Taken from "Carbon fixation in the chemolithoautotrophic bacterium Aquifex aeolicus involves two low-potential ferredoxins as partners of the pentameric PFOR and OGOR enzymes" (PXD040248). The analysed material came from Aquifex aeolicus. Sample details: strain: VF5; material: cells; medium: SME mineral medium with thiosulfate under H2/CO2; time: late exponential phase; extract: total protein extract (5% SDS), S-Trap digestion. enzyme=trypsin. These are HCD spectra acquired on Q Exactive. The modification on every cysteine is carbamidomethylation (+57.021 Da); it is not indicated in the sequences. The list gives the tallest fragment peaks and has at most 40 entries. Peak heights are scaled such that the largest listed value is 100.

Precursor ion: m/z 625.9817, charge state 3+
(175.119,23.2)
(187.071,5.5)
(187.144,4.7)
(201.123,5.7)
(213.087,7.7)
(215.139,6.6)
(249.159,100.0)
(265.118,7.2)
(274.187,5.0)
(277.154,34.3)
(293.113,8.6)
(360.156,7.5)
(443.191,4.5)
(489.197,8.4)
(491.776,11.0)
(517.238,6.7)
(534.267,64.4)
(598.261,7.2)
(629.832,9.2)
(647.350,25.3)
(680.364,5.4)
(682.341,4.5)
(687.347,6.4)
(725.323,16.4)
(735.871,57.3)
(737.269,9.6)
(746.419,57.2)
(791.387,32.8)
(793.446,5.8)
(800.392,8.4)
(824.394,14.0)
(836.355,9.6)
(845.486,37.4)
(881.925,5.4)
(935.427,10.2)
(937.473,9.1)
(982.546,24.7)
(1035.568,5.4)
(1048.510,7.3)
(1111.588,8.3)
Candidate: LYEPDFEHVVIPFDR
Estimated probability: 99%
Alternatives: none in contention
Elemental formula: C89H126N20O25
Monoisotopic mass: 1874.9203 Da
Mass error: +1.6 ppm
Matched intensity: 83%
Bond coverage: 12 of 14
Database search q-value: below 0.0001
Species: Aquifex aeolicus
Order taken from the database: P12-D14
Peaks accounted for:
(175.119,23.2) = y1
(187.071,5.5) = ?
(187.144,4.7) = ?
(201.123,5.7) = ?
(213.087,7.7) = int PD
(215.139,6.6) = ?
(249.159,100.0) = a2
(265.118,7.2) = int YE-CO
(274.187,5.0) = ?
(277.154,34.3) = b2
(293.113,8.6) = int YE
(360.156,7.5) = int PDF
(443.191,4.5) = ?
(489.197,8.4) = int EPDF
(491.776,11.0) = y8++
(517.238,6.7) = y4-NH3
(534.267,64.4) = y4
(598.261,7.2) = ?
(629.832,9.2) = y10++
(647.350,25.3) = y5
(680.364,5.4) = ?
(682.341,4.5) = ?
(687.347,6.4) = y11++
(725.323,16.4) = int PDFEHV
(735.871,57.3) = y12++
(737.269,9.6) = ?
(746.419,57.2) = y6
(791.387,32.8) = y13-H2O++
(793.446,5.8) = ?
(800.392,8.4) = y13++
(824.394,14.0) = ?
(836.355,9.6) = ?
(845.486,37.4) = y7
(881.925,5.4) = y14++
(935.427,10.2) = ?
(937.473,9.1) = ?
(982.546,24.7) = y8
(1035.568,5.4) = ?
(1048.510,7.3) = ?
(1111.588,8.3) = y9